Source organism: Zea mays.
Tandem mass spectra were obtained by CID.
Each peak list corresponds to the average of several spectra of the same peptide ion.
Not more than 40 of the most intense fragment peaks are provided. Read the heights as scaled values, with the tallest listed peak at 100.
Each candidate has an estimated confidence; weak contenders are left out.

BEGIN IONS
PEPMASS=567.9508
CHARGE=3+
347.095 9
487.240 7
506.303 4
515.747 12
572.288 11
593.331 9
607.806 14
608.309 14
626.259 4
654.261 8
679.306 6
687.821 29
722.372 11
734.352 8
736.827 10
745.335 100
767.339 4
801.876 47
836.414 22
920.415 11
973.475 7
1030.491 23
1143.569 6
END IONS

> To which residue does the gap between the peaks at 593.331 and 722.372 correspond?
Subtraction gives 129.041, which matches the residue mass of glutamate (E) (129.043).

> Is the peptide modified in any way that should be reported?
Yes, the following: carbamidomethylation on C4.

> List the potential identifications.
VLDC(+57.02)ALGHNESALFR (confidence 99%)

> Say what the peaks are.
DC(+57.02)A internal = 347.095; y8²⁺ = 487.240; y4 = 506.303; y9²⁺ = 515.747; y10²⁺ = 572.288; y5 = 593.331; y11²⁺ = 607.806; y11²⁺ iso1 = 608.309; y12-NH3²⁺ = 679.306; y12²⁺ = 687.821; y6 = 722.372; y13-NH3²⁺ = 736.827; y13²⁺ = 745.335; y14²⁺ = 801.876; y7 = 836.414; y8 = 973.475; y9 = 1030.491; y10 = 1143.569

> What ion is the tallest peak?
The annotation at m/z 745.335 is y13²⁺, which stands for the last 13 residues (DCALGHNESALFR), charge 2+.

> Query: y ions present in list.
y4, y5, y6, y7, y8, y9, y10, y11, y12, y13 and y14.

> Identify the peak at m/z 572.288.
The ion at m/z 572.288 is y10²⁺, corresponding to the last 10 residues (LGHNESALFR), charge 2+.